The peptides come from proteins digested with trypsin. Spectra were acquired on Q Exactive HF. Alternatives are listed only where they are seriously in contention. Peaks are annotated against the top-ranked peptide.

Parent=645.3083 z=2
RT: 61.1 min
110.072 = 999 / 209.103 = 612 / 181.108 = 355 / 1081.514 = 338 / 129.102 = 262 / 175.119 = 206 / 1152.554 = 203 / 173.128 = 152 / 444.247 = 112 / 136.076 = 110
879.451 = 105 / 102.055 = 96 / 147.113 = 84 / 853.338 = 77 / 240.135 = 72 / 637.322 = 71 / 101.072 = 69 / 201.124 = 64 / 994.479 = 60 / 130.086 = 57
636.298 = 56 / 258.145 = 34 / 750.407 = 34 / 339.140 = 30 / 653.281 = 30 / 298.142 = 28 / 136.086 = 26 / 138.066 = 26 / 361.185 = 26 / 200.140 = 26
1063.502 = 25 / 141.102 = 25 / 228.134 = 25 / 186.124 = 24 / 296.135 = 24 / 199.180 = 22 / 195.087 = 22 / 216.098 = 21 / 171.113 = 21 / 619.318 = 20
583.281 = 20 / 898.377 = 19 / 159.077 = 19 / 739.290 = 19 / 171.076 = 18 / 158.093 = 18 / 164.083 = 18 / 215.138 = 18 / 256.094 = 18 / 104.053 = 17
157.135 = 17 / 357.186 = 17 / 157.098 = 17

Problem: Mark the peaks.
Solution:
y1 +R	175.119
y3 +GE	361.185
y5 +YL	637.322
y6 +I	750.407
y7 +E	879.451
y8 +D	994.479
y9 +S	1081.514
y10 +A	1152.554
b2 +HA	209.103
b3 +S	296.135
b6 +DEI	653.281
y1-NH3	158.093
y5-H2O	619.318
y9-H2O	1063.502
a2	181.108
precursor-H2O++	636.298
internal AS	159.077
internal LG	171.113
immonium E	102.055
immonium H	110.072
immonium Y	136.076

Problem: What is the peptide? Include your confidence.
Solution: {"HASDEIYLGER": 0.99}

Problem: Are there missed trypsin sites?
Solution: No site was missed.

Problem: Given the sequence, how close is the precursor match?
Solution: Since the calculated m/z is 645.3097, the error works out to -2.1 ppm.

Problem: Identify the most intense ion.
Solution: m/z 110.072 corresponds to immonium H, i.e. the immonium ion of histidine.

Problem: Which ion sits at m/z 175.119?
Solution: Ion y1 is the peak at m/z 175.119: the last residue (R), charge 1+.